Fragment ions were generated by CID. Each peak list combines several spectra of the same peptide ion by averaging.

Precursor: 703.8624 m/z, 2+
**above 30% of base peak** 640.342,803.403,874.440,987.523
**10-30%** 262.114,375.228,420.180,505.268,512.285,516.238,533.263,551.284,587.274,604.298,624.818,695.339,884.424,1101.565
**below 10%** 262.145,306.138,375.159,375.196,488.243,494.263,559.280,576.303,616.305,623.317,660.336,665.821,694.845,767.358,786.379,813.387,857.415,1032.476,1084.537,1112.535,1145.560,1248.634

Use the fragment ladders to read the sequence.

A neutral mass of 1405.710 Da follows from the precursor at m/z 703.8624 with charge 2+.

y series | from C-terminus | start H2O + H+ (19.018):
y2 262.145: +243.127 = possibly D + K, or R + S
y3 375.228: +113.083 = L/I
y4 512.285: +137.057 = H
y5 640.342: +128.057 = Q
y6 803.403: +163.061 = Y
y7 874.440: +71.037 = A
y8 987.523: +113.083 = L/I
y9 1101.565: +114.042 = N
y10 1248.634: +147.069 = F
Subtracting the last y ion from MH+: 158.08 = possibly A + S, or G + T

b-ion ladder, read starting at the N-terminus, from a single proton (1.007):
b 306.138: +305.131 = unidentified residues
b 420.180: +114.042 = N
b 533.263: +113.083 = L/I
b 604.298: +71.035 = A
b 767.358: +163.060 = Y
b 1032.476: +265.118 = possibly H + Q
b 1145.560: +113.084 = L/I
From the final b ion to the full peptide (MH+, water subtracted): 243.15 = possibly R + S

From these steps alone: [gap 158.08]FNLAYQHL[gap 243.127]. Leu and Ile weigh the same, so both are written L.

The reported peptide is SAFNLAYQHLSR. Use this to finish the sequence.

SA accounts for the 158.08 gap (calc. 158.069).
SR accounts for the 243.127 gap (calc. 243.133).
Peptide mass: 1405.710 Da (calculated).

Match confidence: 99%
Annotated peaks:
262.114 → internal FN
262.145 → y2
306.138 → b3
375.196 → internal FNL
375.228 → y3
420.180 → b4
494.263 → y8++
505.268 → a5
512.285 → y4
516.238 → b5-NH3
533.263 → b5
551.284 → y9++
576.303 → a6
587.274 → b6-NH3
604.298 → b6
616.305 → y10-NH3++
623.317 → y5-NH3
624.818 → y10++
640.342 → y5
660.336 → y11++
694.845 → prec-H2O++
695.339 → prec-NH3++
767.358 → b7
786.379 → y6-NH3
803.403 → y6
857.415 → y7-NH3
874.440 → y7
987.523 → y8
1032.476 → b9
1084.537 → y9-NH3
1101.565 → y9
1145.560 → b10
1248.634 → y10